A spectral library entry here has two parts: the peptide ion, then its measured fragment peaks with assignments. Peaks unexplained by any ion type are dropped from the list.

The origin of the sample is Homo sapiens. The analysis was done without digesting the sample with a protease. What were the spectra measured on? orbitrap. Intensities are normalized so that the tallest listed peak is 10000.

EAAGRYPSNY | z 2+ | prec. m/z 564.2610
84.045   652 E-H2O immonium; 87.056   1176 N immonium; 102.056   1201 a1; 112.087   118 R-NH3 immonium; 136.076   10000 Y immonium; 143.083   107 internal-AA
167.081   156 internal-PS-H2O; 173.093   2817 a2; 182.082   3237 y1; 183.076   840 b2-H2O; 185.093   262 internal-PS; 201.087   1436 b2
254.113   243 b3-H2O; 279.099   809 y2-NH3; 281.125   195 internal-PSN-H2O; 285.167   120 internal-AGR; 296.125   814 y2; 299.136   175 internal-PSN
448.233   164 internal-AGRY; 463.183   447 y4-NH3; 467.238   2839 b5-H2O; 480.209   648 y4; 485.248   778 b5; 620.316   221 a6
630.301   4329 b6-H2O; 643.265   177 y5; 648.312   616 b6; 814.386   2330 b8-H2O; 832.391   245 b8; 839.370   370 y7-NH3
856.392   1892 y7; 910.409   302 y8-NH3; 927.435   2576 y8; 928.427   2634 b9-H2O; 929.416   3113 b9-NH3; 946.443   746 b9
Reliability: 0.99

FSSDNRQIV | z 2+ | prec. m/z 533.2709
84.045   1025 Q-NH3 immonium; 86.097   4414 L/I immonium; 101.072   523 Q immonium; 118.087   544 y1; 120.081   10000 F immonium; 207.113   3491 a2
217.099   396 b2-H2O; 231.171   201 y2; 235.108   1400 b2; 399.213   154 internal-NRQ; 612.352   137 y5-NH3; 629.374   2007 y5
707.312   258 b6; 744.400   585 y6; 807.373   167 a7; 831.432   3984 y7; 835.374   1293 b7; 900.456   133 y8-H2O
901.444   236 y8-NH3; 918.467   2617 y8
Reliability: 0.99

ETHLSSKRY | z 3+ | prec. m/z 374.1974
84.045   3086 E-H2O immonium; 84.081   920 K-NH3 immonium; 86.097   4033 L/I immonium; 102.056   2111 a1; 110.072   9189 H immonium; 112.087   125 R-NH3 immonium
136.076   3906 Y immonium; 147.077   168 internal-SS-CO; 173.128   487 internal-LS-CO; 175.072   136 internal-SS; 182.081   442 y1; 201.123   535 internal-LS
203.103   673 a2; 213.087   510 b2-H2O; 216.134   151 internal-SK; 221.104   178 internal-TH-H2O; 223.156   1810 internal-HL-CO; 225.129   451 y3-NH3^2
239.114   1548 internal-TH; 251.150   1902 internal-HL; 277.159   751 y4^2; 285.203   120 internal-KR; 311.669   140 y5-H2O^2; 338.182   3291 y2
350.146   6567 b3-H2O; 352.199   392 internal-THL; 372.237   153 internal-SKR; 436.741   186 y7-H2O^2; 439.232   126 internal-THLS; 449.252   516 y3-NH3
459.265   180 internal-SSKR; 461.252   180 b8-H2O^2; 463.229   1235 b4-H2O; 466.277   2893 y3; 470.256   959 b8^2; 496.271   290 y8^2
535.297   559 y4-H2O; 536.287   282 y4-NH3; 550.260   704 b5-H2O; 553.309   3799 y4; 622.332   506 y5-H2O; 623.319   534 y5-NH3
640.339   10000 y5; 735.415   208 y6-H2O; 753.425   6240 y6; 890.485   4290 y7
Reliability: 0.99

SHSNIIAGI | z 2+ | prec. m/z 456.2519
86.097   10000 L/I immonium; 87.056   171 N immonium; 101.072   110 internal-AG-CO; 110.072   461 H immonium; 129.066   599 internal-AG; 132.102   4146 y1
171.113   514 y2-H2O; 184.074   433 internal-SN-H2O; 185.129   231 internal-IA; 189.124   4636 y2; 202.083   116 internal-SN; 225.099   1318 b2
242.151   132 y3-H2O; 260.162   792 y3; 294.120   135 b3-H2O; 312.132   419 b3; 315.167   167 internal-SNI; 408.163   471 b4-H2O
426.174   1510 b4; 452.224   122 internal-HSNI; 511.263   1499 a5; 521.246   643 b5-H2O; 539.258   5454 b5; 624.349   396 a6
634.332   346 b6-H2O; 635.312   165 b6-NH3; 652.342   1299 b6; 705.369   171 b7-H2O; 706.348   107 b7-NH3; 723.378   333 b7
752.404   166 a8; 780.401   399 b8
Reliability: 0.99

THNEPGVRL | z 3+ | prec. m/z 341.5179
74.061   719 a1; 84.045   1407 E-H2O immonium; 87.056   109 N immonium; 102.056   1414 E immonium; 110.072   859 H immonium; 221.103   126 b2-H2O
239.115   4346 b2; 271.177   1493 y5^2; 288.203   1082 y2; 313.200   352 internal-GVR; 335.147   839 b3-H2O; 336.132   384 b3-NH3
353.158   2466 b3; 387.274   1847 y3; 444.293   10000 y4; 465.173   274 b4-NH3; 482.199   2333 b4; 541.346   2507 y5
Reliability: 0.99